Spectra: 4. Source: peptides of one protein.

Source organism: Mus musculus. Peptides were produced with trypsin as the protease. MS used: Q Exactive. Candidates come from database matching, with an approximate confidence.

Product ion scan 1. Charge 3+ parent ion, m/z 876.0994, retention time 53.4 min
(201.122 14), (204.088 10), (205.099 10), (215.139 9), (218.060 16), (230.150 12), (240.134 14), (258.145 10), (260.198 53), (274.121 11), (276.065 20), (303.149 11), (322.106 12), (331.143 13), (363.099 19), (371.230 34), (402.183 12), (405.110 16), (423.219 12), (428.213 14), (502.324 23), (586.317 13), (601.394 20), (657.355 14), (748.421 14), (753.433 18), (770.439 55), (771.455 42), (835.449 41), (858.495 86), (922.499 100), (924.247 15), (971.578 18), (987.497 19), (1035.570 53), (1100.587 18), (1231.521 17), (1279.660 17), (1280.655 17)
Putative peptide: TKDLQAIC(cam)GLSC(cam)DELSSM(ox)VLELK
Certainty: confident
Not ruled out: none
Fragment matches: int LS = 201.122 | int C(cam)G = 218.060 | b2 = 230.150 | int GLS-H2O = 240.134 | int GLS = 258.145 | y2 = 260.198 | int IC(cam) = 274.121 | int C(cam)D = 276.065 | int SSM(ox) = 322.106 | int IC(cam)G = 331.143 | int SC(cam)D = 363.099 | y3-H2O = 371.230 | int AIC(cam)G = 402.183 | int C(cam)DE = 405.110 | int DLQA = 428.213 | y4 = 502.324 | b5 = 586.317 | y5 = 601.394 | b6 = 657.355 | y6 = 748.421 | b7 = 770.439 | y7 = 835.449 | y8-CH4SO = 858.495 | y8 = 922.499 | y9-CH4SO = 971.578 | b9 = 987.497 | y9 = 1035.570 | b10 = 1100.587 | y11 = 1279.660 | y11 isotope = 1280.655

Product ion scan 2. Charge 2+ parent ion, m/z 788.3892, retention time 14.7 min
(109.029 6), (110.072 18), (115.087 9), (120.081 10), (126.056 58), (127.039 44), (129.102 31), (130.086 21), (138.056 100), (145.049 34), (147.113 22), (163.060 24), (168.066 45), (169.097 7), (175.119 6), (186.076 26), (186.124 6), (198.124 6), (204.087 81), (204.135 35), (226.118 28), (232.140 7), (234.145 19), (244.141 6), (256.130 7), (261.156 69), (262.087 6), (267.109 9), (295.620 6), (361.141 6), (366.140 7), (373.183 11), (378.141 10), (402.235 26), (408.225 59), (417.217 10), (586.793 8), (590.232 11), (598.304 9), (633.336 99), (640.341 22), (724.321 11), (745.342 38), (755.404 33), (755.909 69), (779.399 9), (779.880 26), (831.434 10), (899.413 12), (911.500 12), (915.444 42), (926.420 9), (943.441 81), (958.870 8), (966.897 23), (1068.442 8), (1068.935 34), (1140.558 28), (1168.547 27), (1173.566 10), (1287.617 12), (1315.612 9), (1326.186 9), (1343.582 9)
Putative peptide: SRLC(cam)NNPTPQFGGK
Certainty: confident
Not ruled out: none
Fragment matches: immonium F = 120.081 | y1-H2O = 129.102 | y1-NH3 = 130.086 | y1 = 147.113 | y2-H2O = 186.124 | y2 = 204.135 | b2 = 244.141 | y3 = 261.156 | y4 = 408.225 | y6 = 633.336 | b6 = 745.342 | precursor-NH3^2+ = 779.880 | y8 = 831.434 | a8 = 915.444 | b8-NH3 = 926.420 | b8 = 943.441 | a10 = 1140.558 | b10 = 1168.547 | b11 = 1315.612

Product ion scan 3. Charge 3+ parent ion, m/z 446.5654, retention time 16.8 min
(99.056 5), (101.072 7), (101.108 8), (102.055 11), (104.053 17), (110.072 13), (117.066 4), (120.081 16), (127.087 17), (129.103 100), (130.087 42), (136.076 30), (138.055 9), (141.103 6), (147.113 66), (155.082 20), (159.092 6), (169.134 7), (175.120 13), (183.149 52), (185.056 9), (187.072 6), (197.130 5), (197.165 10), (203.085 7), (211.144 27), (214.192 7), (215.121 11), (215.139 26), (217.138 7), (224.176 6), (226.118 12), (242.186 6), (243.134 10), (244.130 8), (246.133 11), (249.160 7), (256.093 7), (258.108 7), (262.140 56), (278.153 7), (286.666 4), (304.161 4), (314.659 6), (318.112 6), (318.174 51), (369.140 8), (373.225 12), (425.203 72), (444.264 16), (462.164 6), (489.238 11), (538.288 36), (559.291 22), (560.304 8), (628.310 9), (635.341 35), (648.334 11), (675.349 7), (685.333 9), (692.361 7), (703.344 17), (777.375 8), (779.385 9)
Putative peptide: KIMADSGPIYDK
Certainty: confident
Not ruled out: none
Fragment matches: a1 = 101.108 | immonium M = 104.053 | int GP-CO = 127.087 | y1-H2O = 129.103 | y1-NH3 = 130.087 | immonium Y = 136.076 | y1 = 147.113 | int GP = 155.082 | int PI-CO = 183.149 | int AD = 187.072 | int MA = 203.085 | int PI = 211.144 | a2 = 214.192 | b2-H2O = 224.176 | b2 = 242.186 | y2-H2O = 244.130 | y2 = 262.140 | b6-H2O^2+ = 314.659 | int MAD = 318.112 | y5^2+ = 318.174 | b3 = 373.225 | y3 = 425.203 | b4 = 444.264 | int PIYD = 489.238 | y4 = 538.288 | b5 = 559.291 | b6-H2O = 628.310 | y5 = 635.341 | a7 = 675.349 | b7-H2O = 685.333 | y6 = 692.361 | b7 = 703.344

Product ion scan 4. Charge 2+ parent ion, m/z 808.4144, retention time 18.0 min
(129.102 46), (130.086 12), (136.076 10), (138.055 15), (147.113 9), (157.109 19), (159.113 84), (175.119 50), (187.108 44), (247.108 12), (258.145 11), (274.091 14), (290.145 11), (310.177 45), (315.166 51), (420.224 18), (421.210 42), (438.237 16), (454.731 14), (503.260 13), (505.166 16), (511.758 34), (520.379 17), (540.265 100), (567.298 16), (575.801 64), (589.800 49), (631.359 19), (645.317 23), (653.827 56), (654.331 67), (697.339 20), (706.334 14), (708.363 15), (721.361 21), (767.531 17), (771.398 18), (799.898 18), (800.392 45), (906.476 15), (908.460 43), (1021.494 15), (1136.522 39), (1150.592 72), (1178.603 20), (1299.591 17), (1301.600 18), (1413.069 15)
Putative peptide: RPPLC(cam)FHNGVQYK
Certainty: confident
Not ruled out: none
Fragment matches: y1-H2O = 129.102 | y1-NH3 = 130.086 | immonium Y = 136.076 | y1 = 147.113 | y2 = 310.177 | y3-H2O = 420.224 | y3-NH3 = 421.210 | y3 = 438.237 | b7^2+ = 454.731 | b8^2+ = 511.758 | b9^2+ = 540.265 | b10^2+ = 589.800 | b11-NH3^2+ = 645.317 | b11^2+ = 653.827 | b11^2+ isotope = 654.331 | y6 = 708.363 | b6 = 771.398 | precursor-NH3^2+ = 799.898 | b7 = 908.460 | a10 = 1150.592 | b10 = 1178.603

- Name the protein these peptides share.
  Thrombospondin-1 (Thbs1, P35441).

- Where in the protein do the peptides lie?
  TKDLQAICGLSCDELSSMVLELK (263-285), RPPLCFHNGVQYK (314-326), SRLCNNPTPQFGGK (516-529), KIMADSGPIYDK (1130-1141).

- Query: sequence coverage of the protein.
  62 of 1170 residues covered (5%).